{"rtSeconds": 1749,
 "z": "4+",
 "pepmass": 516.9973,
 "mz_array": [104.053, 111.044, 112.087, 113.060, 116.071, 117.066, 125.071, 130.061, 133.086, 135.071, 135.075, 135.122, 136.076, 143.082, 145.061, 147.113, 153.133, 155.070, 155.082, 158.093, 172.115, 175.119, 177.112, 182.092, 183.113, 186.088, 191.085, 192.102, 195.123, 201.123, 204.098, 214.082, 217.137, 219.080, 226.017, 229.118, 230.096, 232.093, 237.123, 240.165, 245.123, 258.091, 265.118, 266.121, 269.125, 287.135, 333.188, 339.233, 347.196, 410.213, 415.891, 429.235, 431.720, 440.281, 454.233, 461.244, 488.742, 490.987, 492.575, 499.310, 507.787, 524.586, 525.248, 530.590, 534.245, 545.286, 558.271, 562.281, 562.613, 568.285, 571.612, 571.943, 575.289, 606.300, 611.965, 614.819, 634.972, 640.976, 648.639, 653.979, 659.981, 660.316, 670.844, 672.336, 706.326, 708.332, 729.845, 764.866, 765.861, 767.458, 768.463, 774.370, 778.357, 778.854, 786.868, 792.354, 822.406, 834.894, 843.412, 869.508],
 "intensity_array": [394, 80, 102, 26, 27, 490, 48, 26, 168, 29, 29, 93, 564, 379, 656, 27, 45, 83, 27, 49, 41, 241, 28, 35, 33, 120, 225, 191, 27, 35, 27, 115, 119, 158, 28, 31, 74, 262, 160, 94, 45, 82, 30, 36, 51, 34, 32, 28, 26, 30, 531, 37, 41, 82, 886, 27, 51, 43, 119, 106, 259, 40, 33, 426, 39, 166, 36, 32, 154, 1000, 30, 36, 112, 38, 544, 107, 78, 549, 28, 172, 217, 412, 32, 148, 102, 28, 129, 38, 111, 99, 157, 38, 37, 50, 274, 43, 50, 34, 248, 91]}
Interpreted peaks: 175.119 is y1; 333.188 is y3; 461.244 is y4; 575.289 is y5; 706.326 is y6; 431.720 is y7^2; 488.742 is y8^2; 545.286 is y9^2; 415.891 is y10^3; 454.233 is y11^3; 492.575 is y12^3; 530.590 is y13^3; 568.285 is y14^3; 611.965 is y15^3; 640.976 is y16^3; 659.981 is y17^3; 145.061 is b2; 232.093 is b3; 158.093 is y1-NH3; 245.123 is y2-NH3; 614.819 is y10-NH3^2; 672.336 is y11-NH3^2; 729.845 is y12-NH3^2; 786.868 is y13-NH3^2; 843.412 is y14-NH3^2; 214.082 is b3-H2O; 117.066 is a2; 204.098 is a3; 191.085 is int. SM-CO; 219.080 is int. SM; 269.125 is int. QAS-H2O; 287.135 is int. QAS; 104.053 is imm(M); 112.087 is imm(R-NH3); 660.316 is y17^3+i
Likeliest peptide: SGSMLNDDRLNRMNQASR
Estimated confidence: 0.99
PTMs: none; Molecular formula: C79H137N31O30S2; Precursor error: +0.6 ppm; Share of listed intensity explained: 64%; Cleavages seen: 16 of 17; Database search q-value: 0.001; Observed mass: 2063.960 Da; Residues the ladder does not order: A16-S17

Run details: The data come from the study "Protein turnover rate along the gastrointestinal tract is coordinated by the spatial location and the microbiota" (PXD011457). Taxon: Mus musculus. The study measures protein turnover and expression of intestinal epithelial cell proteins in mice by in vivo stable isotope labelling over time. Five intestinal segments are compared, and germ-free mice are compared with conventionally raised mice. Recorded for this sample: treatment: germ-free. Proteins were subjected to digestion with trypsin. Note that fragmentation was by HCD.